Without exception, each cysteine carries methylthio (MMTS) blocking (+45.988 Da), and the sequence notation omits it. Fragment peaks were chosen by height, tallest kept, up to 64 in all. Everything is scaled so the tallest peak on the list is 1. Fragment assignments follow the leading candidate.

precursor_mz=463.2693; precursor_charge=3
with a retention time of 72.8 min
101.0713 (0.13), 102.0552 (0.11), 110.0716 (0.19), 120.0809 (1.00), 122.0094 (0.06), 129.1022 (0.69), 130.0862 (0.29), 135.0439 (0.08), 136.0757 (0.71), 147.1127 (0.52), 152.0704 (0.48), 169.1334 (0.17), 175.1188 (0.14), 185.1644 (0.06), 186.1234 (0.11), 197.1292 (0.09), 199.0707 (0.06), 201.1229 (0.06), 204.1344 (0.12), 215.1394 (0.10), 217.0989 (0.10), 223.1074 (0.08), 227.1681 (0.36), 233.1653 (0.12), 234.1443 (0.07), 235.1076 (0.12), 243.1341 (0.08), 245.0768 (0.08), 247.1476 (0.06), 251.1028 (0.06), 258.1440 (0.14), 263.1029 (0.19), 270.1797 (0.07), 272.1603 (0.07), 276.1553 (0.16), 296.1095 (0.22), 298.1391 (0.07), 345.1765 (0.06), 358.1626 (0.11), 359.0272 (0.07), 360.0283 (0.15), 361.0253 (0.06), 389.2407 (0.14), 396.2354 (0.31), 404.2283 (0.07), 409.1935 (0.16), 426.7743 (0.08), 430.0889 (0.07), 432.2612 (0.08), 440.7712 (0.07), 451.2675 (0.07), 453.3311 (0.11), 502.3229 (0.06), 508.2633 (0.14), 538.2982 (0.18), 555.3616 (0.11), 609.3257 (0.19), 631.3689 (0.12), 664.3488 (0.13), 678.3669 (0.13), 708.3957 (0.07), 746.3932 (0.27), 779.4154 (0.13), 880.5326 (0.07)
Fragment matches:
  147.1127 y1 +K
  296.1095 y2 +C
  409.1935 y3 +L
  508.2633 y4 +V
  678.3669 y6 +GI
  779.4154 y7 +T
  880.5326 b8
  440.7712 b8(2+)
  129.1022 y1-H2O
  130.0862 y1-NH3
  432.2612 b8-NH3(2+)
  101.0713 imm(Q)
First choice: RKPVQTGIVLCK
Confidence in the match: very high
Chemical formula: C60H110N18O15S2 | Bond coverage: 6 of 11 | Neutral mass: 1386.786 Da

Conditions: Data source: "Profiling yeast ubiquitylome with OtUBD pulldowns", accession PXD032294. Biological source: Saccharomyces cerevisiae. The peptides result from digestion with trypsin. Mass spectrometer used: Q Exactive.